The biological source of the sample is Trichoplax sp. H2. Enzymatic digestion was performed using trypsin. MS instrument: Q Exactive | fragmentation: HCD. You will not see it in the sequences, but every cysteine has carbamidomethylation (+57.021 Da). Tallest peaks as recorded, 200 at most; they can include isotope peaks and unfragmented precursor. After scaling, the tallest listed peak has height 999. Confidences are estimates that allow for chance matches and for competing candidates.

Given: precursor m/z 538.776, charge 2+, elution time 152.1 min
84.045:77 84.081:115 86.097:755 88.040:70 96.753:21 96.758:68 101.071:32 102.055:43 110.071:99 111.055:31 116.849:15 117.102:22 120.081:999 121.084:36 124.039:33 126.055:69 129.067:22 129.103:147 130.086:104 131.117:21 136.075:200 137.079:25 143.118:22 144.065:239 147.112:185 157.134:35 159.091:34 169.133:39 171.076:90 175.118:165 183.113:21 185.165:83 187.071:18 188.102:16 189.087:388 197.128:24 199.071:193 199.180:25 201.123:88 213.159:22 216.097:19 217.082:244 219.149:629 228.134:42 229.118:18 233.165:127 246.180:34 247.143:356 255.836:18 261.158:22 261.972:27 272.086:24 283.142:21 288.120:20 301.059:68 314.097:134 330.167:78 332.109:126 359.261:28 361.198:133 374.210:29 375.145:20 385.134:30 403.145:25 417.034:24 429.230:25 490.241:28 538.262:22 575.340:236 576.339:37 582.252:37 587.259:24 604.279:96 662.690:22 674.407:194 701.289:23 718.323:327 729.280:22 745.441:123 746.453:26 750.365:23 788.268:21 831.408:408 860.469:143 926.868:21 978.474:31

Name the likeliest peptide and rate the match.
DTDAVSELVK
Estimated probability: 99%

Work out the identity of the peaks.
84.045,immonium E-H2O
84.081,immonium K-NH3
86.097,immonium L/I
88.040,a1
102.055,immonium E
129.103,y1-H2O
130.086,y1-NH3
147.112,y1
189.087,a2
199.071,b2-H2O
217.082,b2
246.180,y2
288.120,TDA internal
314.097,b3-H2O
330.167,SEL internal
332.109,b3
359.261,y3
385.134,b4-H2O
403.145,b4
429.230,VSEL internal
575.340,y5
576.339,y5 13C
674.407,y6
745.441,y7
860.469,y8

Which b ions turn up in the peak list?
b2, b3 and b4.

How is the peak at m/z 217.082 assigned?
For m/z 217.082, the assignment is b2: the first 2 residues (DT), charge 1+.

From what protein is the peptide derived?
NADH dehydrogenase [ubiquinone] 1 alpha subcomplex subunit 9, mitochondrial (TRIADDRAFT_63506, B3RLB8, Trichoplax adhaerens), residues 108 to 117.